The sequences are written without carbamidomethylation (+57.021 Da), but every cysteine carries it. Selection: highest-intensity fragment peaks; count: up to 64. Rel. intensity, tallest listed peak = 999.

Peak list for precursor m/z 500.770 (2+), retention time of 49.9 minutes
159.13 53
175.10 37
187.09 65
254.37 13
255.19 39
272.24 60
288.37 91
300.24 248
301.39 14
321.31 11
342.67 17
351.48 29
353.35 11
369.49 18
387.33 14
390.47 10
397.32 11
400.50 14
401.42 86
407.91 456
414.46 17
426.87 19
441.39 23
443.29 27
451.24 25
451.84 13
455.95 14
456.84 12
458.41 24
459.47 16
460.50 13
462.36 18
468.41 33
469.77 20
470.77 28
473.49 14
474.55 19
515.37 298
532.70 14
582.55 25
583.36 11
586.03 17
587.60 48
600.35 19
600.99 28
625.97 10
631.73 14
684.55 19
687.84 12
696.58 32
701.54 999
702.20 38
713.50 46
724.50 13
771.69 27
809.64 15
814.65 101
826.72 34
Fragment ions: 175.10 y1 +R, 288.37 y2 +L, 401.42 y3 +L, 515.37 y4 +N, 701.54 y5 +W, 351.48 y5²⁺, 814.65 y6 +I, 407.91 y6²⁺, 443.29 y7²⁺ +A, 187.09 b2 +DA, 300.24 b3 +I, 713.50 b6 +WNL, 468.41 b4-H2O, 696.58 b6-NH3, 272.24 a3, 458.41 a4
Suggested sequence: DAIWNLLR (high)
Modified residues: none | Chemical formula: C46H73N13O12 | Calculated mass: 999.5502 Da | Matched intensity: 76% | Backbone bonds with an ion: 7 of 7 | Protein: Lactotransferrin (LTF, P02788) | Neutral mass: 999.525 Da | Order not fixed by the main ion series: none

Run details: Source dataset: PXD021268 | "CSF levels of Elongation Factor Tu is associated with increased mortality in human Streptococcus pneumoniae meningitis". Source species: Homo sapiens. The sample: material: cerebrospinal fluid; clinical group: pneumococcal meningitis; time: hospital admission, before antibiotics. Cleavage enzyme: trypsin. MS/MS on LTQ Orbitrap, fragmentation by CID. Fragment masses are of low resolution, good to about 0.5 m/z.